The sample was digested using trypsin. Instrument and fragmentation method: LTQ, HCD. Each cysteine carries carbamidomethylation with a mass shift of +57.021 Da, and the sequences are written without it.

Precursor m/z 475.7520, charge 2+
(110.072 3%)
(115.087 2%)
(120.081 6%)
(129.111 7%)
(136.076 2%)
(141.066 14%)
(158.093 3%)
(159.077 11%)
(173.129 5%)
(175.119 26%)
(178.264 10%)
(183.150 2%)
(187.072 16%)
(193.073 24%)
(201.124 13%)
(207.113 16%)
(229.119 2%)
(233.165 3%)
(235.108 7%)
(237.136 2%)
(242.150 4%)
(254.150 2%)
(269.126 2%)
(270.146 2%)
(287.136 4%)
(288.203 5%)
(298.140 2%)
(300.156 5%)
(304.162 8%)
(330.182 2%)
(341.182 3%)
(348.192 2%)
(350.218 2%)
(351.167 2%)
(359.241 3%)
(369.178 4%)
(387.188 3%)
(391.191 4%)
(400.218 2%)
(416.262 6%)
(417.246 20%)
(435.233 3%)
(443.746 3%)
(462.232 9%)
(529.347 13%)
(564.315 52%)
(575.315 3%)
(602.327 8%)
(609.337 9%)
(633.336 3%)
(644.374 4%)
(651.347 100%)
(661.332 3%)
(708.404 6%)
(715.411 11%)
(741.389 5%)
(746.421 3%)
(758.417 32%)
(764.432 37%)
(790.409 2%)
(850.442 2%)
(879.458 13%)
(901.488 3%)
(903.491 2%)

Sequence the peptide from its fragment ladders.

For the precursor at m/z 475.7520 in charge state 2+, the neutral mass is 949.489 Da.

y series read C-terminus first; origin at water plus a proton (19.018):
y1 175.119: +156.101 = R
y2 304.162: +129.043 = E
y3 417.246: +113.084 = L/I
y4 564.315: +147.069 = F
y5 651.347: +87.032 = S
y6 764.432: +113.085 = L/I
y7 879.458: +115.026 = D
How far from the last y ion to MH+? 71.04 = A

b ions read from the N-terminal end; the starting point is a proton (1.007):
b? 187.072: +186.065 = a gap, perhaps W, or A + D, or E + G
b? 300.156: +113.084 = L/I
b? 387.188: +87.032 = S

We match the spectrum to ADLSFIER, calculated mass 949.487 Da. Note that the steps do not separate L from I.

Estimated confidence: 0.99
Peaks accounted for: immonium F at 120.081; y1-NH3 at 158.093; a2 at 159.077; LS-CO internal at 173.129; y1 at 175.119; b2 at 187.072; LS internal at 201.124; SF-CO internal at 207.113; DL internal at 229.119; SF internal at 235.108; y2-NH3 at 287.136; b3 at 300.156; y2 at 304.162; LSF-H2O internal at 330.182; LSF internal at 348.192; b4-H2O at 369.178; b4 at 387.188; y3-NH3 at 400.218; y3 at 417.246; y4 at 564.315; y5-H2O at 633.336; y5 at 651.347; y6-H2O at 746.421; y6 at 764.432; y7 at 879.458